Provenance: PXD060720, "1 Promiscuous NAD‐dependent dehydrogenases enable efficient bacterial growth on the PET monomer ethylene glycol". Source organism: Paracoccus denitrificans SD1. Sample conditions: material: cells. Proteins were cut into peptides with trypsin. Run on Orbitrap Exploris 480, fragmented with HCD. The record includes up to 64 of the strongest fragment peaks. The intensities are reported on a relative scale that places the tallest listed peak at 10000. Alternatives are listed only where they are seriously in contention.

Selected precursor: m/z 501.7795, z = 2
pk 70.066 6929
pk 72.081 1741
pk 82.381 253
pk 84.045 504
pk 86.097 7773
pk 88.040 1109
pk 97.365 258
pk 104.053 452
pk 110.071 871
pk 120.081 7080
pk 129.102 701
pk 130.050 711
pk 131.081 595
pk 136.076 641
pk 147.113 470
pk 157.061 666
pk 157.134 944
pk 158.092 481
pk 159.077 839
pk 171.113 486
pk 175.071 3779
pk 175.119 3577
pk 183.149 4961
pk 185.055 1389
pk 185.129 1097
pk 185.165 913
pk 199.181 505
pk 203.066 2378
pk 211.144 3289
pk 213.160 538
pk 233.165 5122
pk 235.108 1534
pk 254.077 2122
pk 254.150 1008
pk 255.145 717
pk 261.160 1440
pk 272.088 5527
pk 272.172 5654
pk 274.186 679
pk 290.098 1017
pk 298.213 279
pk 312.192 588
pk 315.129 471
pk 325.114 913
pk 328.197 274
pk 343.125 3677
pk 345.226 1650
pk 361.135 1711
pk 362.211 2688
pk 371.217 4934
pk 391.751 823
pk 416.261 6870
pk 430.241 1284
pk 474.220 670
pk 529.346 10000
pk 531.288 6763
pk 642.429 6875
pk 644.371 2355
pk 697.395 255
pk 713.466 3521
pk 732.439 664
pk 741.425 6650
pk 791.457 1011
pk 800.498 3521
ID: DSSALLAAVR
How sure: highly likely
PTMs: none | Theoretical neutral mass: 1001.5506 Da | Error: -6.1 ppm | Explained intensity: 49% | Cleavages seen: 8 of 9 | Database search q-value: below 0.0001 | Organism: Paracoccus denitrificans
Annotation:
175.119 → y1
274.186 → y2
345.226 → y3
416.261 → y4
529.346 → y5
642.429 → y6
713.466 → y7
800.498 → y8
203.066 → b2
290.098 → b3
361.135 → b4
474.220 → b5
158.092 → y1-NH3
328.197 → y3-NH3
391.751 → y8-H2O++
185.055 → b2-H2O
272.088 → b3-H2O
343.125 → b4-H2O
88.040 → a1
175.071 → a2
131.081 → int(SA-CO)
157.134 → int(AL-CO)
159.077 → int(SA)
171.113 → int(AV)
185.129 → int(AL)
298.213 → int(ALL)
72.081 → immonium V
86.097 → immonium L/I